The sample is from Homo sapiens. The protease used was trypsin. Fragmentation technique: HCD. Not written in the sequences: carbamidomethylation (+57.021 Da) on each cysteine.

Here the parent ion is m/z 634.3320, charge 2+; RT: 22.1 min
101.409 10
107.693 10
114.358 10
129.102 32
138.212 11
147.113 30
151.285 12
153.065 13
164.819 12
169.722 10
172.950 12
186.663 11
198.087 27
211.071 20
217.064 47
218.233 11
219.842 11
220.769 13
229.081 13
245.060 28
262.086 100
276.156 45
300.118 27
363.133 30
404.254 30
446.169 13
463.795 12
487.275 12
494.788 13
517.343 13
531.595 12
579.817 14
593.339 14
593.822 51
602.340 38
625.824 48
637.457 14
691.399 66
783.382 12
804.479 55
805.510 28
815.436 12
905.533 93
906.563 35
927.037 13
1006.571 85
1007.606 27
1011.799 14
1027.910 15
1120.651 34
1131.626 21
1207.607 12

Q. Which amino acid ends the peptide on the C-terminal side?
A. Lysine, written K.

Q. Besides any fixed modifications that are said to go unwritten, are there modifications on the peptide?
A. Yes, record oxidation on M1.

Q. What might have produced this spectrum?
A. M(+15.99)NTTLSSLKEK
Estimated confidence: confident, 99%

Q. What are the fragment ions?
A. 262.086 = b2 | 905.533 = y8 | 1006.571 = y9 | 691.399 = y6 | 804.479 = y7 | 625.824 = prec-17^2 | 276.156 = y2 | 129.102 = y1-18 | 363.133 = b3 | 404.254 = y3 | 147.113 = y1 | 245.060 = b2-17 | 198.087 = b2-64 | 446.169 = b4-18 | 494.788 = y9-18^2

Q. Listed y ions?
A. y1, y2, y3, y6, y7, y8 and y9.

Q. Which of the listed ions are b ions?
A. b2 and b3.

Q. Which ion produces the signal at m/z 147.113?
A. m/z 147.113 corresponds to y1, i.e. the last residue (K), charge 1+.